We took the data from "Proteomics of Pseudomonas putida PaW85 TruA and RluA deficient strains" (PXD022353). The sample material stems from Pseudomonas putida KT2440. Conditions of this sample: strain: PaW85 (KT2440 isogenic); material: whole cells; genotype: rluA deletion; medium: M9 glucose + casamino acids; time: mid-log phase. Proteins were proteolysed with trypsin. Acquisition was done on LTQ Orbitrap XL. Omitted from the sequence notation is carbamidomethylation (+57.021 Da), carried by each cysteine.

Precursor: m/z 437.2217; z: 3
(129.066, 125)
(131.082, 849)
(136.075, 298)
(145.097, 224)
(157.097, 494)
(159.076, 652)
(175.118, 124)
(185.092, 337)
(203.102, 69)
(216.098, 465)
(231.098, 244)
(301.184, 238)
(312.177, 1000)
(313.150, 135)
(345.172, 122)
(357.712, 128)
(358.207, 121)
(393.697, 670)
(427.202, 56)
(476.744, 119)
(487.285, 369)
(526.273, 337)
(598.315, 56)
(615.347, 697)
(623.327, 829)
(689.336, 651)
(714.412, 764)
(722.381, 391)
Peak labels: y3 (301.184); y4 (358.207); y7 (623.327); y8 (722.381); y10²⁺ (476.744); b2 (216.098)
Leading candidate: TNAATEVGAHGGPK
Match probability: 0.90
Elemental formula: C54H88N18O20 | Monoisotopic mass: 1308.6422 Da | Intensity explained: 20% | Source protein: Outer membrane protein H1 (oprH, Q88NM2) | Organism: Pseudomonas putida | Order not shown by the fragments: T1-N2, T5-E6, G8-H10, G12-K14